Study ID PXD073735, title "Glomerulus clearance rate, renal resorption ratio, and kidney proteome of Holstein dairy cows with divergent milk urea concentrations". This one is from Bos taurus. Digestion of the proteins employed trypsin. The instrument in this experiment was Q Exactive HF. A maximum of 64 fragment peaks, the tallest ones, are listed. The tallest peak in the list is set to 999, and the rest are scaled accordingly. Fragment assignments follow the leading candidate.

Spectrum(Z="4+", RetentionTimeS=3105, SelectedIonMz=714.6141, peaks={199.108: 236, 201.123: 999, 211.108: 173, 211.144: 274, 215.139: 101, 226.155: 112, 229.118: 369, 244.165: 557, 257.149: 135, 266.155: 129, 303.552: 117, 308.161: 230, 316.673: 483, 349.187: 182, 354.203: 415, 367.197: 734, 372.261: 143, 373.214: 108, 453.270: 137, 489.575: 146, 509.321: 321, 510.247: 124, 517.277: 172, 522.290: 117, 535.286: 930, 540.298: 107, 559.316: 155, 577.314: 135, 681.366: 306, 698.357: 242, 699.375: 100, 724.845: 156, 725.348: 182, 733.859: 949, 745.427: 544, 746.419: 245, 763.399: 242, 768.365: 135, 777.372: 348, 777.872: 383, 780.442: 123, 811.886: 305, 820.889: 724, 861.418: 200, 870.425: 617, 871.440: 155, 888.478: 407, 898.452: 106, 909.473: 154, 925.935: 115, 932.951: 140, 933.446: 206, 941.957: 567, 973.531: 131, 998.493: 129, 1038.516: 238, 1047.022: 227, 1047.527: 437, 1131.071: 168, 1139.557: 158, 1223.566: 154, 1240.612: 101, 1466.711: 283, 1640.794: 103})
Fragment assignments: 201.123 a2; 733.859 y13++; 535.286 internal PAPTPA; 367.197 internal PAPT; 820.889 y15++; 870.425 y16++; 941.957 y17++; 244.165 y2; 1047.527 y19++ M+1; 354.203 internal PLE[+14.0157]; 777.872 y14++ M+1; 229.118 b2; 777.372 y14++; 509.321 y4; 681.366 y6; 811.886 y15-H2O++; 1466.711 y13; 211.144 internal PL; 698.357 y19+++; 763.399 b8; 1038.516 y9; 199.108 internal PT; 308.161 b3-H2O; 1047.022 y19++; 933.446 y17-NH3++; 861.418 y16-H2O++; 725.348 y13-NH3++; 211.108 b2-H2O; 1131.071 y21++; 1139.557 y10; 724.845 y13-H2O++; 871.440 b25+++; 909.473 y8; 489.575 y13+++; 372.261 y3; 932.951 y17-H2O++; 453.270 internal PLE[+14.0157]V; 257.149 internal LE[+14.0157]; 768.365 y14-H2O++; 973.531 b10; 998.493 y18++; 780.442 y7; 522.290 internal PAPLE[+14.0157]; 226.155 y2-H2O; 1640.794 y15; 1240.612 y11
Likeliest peptide: EVPAPTPAPLE[+14.0157]VSSPETTEEVGDHKPK
How sure: fairly confident, 90%
Alternative assignments: none found
Formula: C125H199N31O45
Theoretical neutral mass: 2854.4236 Da
Precursor mass error: +1.3 ppm
Cleavages seen: 18 of 26
Source protein: Na(+)/H(+) exchange regulatory cofactor NHE-RF3 (PDZK1, Q3T0X8)
Species: Bos taurus
Neutral mass: 2854.427 Da
Stretches of unproven order: E1-V2, P3-T6, P7-A8, P15-E16, G22-D23, P26-K27